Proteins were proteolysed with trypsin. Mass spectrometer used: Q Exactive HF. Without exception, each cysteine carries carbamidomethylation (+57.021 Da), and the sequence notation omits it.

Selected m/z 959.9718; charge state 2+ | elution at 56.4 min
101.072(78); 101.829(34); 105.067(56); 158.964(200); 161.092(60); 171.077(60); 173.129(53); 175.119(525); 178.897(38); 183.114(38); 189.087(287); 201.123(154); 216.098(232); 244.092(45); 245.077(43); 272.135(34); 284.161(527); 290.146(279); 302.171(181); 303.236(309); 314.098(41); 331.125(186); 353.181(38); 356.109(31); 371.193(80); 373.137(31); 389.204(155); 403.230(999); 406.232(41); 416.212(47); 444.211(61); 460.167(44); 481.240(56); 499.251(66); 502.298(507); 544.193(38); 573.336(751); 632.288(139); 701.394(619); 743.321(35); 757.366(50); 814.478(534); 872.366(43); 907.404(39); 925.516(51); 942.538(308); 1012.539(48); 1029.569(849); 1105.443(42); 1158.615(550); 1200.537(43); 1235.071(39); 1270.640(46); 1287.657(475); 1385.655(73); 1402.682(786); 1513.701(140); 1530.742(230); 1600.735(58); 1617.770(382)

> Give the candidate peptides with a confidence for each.
TSLSQDEESQLQAVLDR, 0.99

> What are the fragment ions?
403.230 [y3], 1029.569 [y9], 1402.682 [y12], 573.336 [y5], 701.394 [y6], 1158.615 [y10], 814.478 [y7], 284.161 [b3-H2O], 175.119 [y1], 502.298 [y4], 1287.657 [y11], 1617.770 [y14], 942.538 [y8], 189.087 [b2], 290.146 [y2], 216.098 [internal SQ], 1530.742 [y13], 331.125 [internal SQD], 302.171 [b3], 389.204 [b4], 201.123 [internal SL], 1513.701 [y13-NH3], 632.288 [b6], 371.193 [b4-H2O], 101.072 [imm. Q], 1385.655 [y12-NH3], 499.251 [b5-H2O], 444.211 [internal LSQD], 161.092 [a2], 171.077 [b2-H2O], 1600.735 [y14-NH3], 173.129 [internal SL-CO], 925.516 [y8-NH3], 757.366 [y13-NH3++], 1012.539 [y9-NH3], 416.212 [internal SLSQ], 244.092 [internal QD], 460.167 [internal SQDE], 1200.537 [b11-H2O], 872.366 [b8-H2O], 245.077 [internal DE], 183.114 [internal SL-H2O], 743.321 [b7-H2O], 272.135 [y2-H2O], 373.137 [internal QDE]

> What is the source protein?
Sll1106 protein (sll1106, P74720), residues 144 to 160.

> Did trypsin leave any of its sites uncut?
No missed cleavages.